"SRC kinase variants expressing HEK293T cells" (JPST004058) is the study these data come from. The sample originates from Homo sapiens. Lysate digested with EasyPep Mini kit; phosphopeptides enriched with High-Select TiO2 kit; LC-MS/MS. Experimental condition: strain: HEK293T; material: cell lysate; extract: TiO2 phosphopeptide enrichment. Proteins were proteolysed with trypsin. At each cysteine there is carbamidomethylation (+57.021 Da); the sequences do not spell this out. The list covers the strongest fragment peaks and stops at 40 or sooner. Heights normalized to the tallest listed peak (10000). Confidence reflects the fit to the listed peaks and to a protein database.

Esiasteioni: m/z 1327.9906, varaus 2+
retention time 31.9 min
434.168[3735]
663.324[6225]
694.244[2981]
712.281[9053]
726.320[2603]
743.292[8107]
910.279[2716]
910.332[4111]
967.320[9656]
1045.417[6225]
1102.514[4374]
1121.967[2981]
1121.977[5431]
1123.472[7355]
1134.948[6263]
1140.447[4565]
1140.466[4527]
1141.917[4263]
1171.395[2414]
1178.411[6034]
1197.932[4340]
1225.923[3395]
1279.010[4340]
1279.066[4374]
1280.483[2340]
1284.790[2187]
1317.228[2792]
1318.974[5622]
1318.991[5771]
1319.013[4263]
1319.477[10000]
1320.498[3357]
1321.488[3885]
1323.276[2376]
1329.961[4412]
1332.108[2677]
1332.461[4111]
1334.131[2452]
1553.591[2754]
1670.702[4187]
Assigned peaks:
743.29 y7
910.28 y8 +S(ph)
967.32 y9 +G
1171.40 y11 +FG
1225.92 y26²⁺
434.17 b5
1045.42 b11
694.24 b7-NH3
1279.01 p-H3PO4²⁺
1318.99 p-H2O²⁺
1319.48 p-NH3²⁺
Leading candidate: GFGDGYNGYGGGPGGGNFGGS(ph)PGY(ph)GGGR (confidence 90%)
Formula: C108H145N33O43P2 | Calculated mass: 2653.9649 Da | Precursor mass error: +0.6 ppm | Share of listed intensity explained: 32% | Protein: Heterogeneous nuclear ribonucleoproteins A2/B1 (HNRNPA2B1, P22626) | Location: 239-266 | Neutral mass: 2653.967 Da | Residues the ladder does not order: G1-F2, G3-G5, Y6-G11, G12-N17, F18-G19, P22-R28